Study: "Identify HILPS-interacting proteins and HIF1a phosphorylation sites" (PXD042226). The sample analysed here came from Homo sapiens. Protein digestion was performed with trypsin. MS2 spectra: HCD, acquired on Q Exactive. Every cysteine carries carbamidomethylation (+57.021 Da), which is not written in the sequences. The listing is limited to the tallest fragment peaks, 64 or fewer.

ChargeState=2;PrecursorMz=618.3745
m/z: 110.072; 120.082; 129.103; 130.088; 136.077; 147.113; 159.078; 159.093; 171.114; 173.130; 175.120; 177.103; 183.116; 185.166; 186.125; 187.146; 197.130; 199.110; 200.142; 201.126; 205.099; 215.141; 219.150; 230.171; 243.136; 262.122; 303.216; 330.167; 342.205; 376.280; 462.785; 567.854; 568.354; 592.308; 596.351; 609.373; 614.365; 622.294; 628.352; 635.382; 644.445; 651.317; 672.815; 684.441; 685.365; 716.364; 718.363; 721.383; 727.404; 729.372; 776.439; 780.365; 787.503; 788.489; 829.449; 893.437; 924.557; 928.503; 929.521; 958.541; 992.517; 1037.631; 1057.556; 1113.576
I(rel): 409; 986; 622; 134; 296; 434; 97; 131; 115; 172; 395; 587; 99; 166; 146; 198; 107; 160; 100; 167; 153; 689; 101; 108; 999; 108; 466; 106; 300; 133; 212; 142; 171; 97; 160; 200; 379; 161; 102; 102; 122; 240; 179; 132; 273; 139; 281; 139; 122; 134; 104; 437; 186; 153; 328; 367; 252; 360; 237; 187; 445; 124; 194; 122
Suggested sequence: TPLHE[Methyl]IALSIK, probability 0.90
Modified residues: methylation on E5; Calculated monoisotopic mass: 1234.7285 Da; Precursor mass error: +4.8 ppm; Intensity explained: 23%; Bonds covered: 7 of 10; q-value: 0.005; Neutral mass: 1234.734 Da; Order taken from the database: I6-A7, L8-I10
Assigned peaks: 110.072 -> immonium H | 129.103 -> y1-H2O | 130.088 -> y1-NH3 | 147.113 -> y1 | 171.114 -> a2 | 199.110 -> b2 | 462.785 -> y8++ | 567.854 -> y10++ | 568.354 -> y10++ isotope | 592.308 -> b5 | 609.373 -> prec-H2O++ | 644.445 -> y6 | 776.439 -> b7 | 787.503 -> y7 | 924.557 -> y8 | 958.541 -> b9-H2O | 1037.631 -> y9